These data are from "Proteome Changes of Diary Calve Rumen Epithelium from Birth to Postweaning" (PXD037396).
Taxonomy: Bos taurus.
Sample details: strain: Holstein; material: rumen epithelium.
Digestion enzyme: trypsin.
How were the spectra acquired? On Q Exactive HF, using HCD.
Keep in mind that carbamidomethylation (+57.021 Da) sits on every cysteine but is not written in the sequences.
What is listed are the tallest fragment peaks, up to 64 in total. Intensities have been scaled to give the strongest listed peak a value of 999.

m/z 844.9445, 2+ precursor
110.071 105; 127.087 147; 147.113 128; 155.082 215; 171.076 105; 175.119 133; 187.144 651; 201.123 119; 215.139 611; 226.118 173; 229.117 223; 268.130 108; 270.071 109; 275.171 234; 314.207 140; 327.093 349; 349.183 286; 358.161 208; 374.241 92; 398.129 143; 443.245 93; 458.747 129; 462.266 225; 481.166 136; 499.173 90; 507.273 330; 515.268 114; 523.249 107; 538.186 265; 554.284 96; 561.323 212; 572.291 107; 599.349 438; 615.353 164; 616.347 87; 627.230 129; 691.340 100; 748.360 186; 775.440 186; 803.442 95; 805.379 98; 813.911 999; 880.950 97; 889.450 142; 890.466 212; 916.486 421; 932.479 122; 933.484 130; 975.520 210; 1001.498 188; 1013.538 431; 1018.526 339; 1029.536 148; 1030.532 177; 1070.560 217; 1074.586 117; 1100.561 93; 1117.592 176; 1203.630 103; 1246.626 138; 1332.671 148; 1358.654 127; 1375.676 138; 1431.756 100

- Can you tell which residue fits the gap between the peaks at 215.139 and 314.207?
  A gap of 99.068 fits valine (V), residue mass 99.068.

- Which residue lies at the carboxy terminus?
  Residue: arginine (R).

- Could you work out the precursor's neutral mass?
  Applying (m/z − 1.00728) × 2 yields 1687.874 Da.

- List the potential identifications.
  TIVEEVQDGR[Deamidated]VISSR
How sure: 90%

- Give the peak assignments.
  y1 = 175.119 | y3 = 349.183 | y4 = 462.266 | y7 = 775.440 | y8 = 890.466 | y9 = 1018.526 | y10 = 1117.592 | y11 = 1246.626 | y12 = 1375.676 | b2 = 215.139 | b3 = 314.207 | b4 = 443.245 | b5 = 572.291 | y9-NH3 = 1001.498 | y10-NH3 = 1100.561 | y12-NH3 = 1358.654 | b5-H2O = 554.284 | a2 = 187.144 | internal VEE = 358.161

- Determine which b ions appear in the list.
  b2, b3, b4 and b5.

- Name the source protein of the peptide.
  Keratin, type I cytoskeletal 17 (KRT17, A1L595), residues 419 to 433; number of other genes with the same peptide: 1.

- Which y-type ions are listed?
  y1, y3, y4, y7, y8, y9, y10, y11 and y12.